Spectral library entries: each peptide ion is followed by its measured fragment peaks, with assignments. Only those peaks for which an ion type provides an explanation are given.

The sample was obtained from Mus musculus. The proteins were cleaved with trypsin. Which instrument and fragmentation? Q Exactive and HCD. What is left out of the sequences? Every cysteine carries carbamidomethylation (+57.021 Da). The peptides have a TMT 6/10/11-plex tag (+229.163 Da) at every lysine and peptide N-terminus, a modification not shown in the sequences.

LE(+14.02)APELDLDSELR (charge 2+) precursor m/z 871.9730
1400.690 : 6.4 [y12]
1257.634 : 5.8 [y11]
1239.666 : 5.5 [b9]
1186.595 : 14.2 [y10]
1011.557 : 16.8 [b7]
960.500 : 5.9 [y8]
896.531 : 4.7 [b6]
783.445 : 15.0 [b5]
732.388 : 28.6 [y6]
683.324 : 3.4 [int(PELDLD)]
557.350 : 39.6 [b3]
529.355 : 15.7 [a3]
504.278 : 64.6 [y4]
486.313 : 78.2 [b2]
458.317 : 11.8 [a2]
455.214 : 11.5 [int(PELD)]
343.254 : 63.4 [b1]
340.186 : 4.5 [int(PEL)]
315.259 : 34.2 [a1]
288.203 : 60.7 [y2]
271.176 : 11.5 [y2-NH3]
230.170 : 100.0 [intact tag]
229.118 : 5.4 [int(LD)]
227.103 : 8.9 [int(PE)]
217.082 : 6.7 [int(SE)]
201.123 : 3.8 [int(LD-CO)]
199.108 : 3.2 [int(PE-CO)]
175.119 : 33.8 [y1]
158.092 : 9.9 [y1-NH3]
112.087 : 4.6 [R-NH3 immonium]
Posterior probability: 90%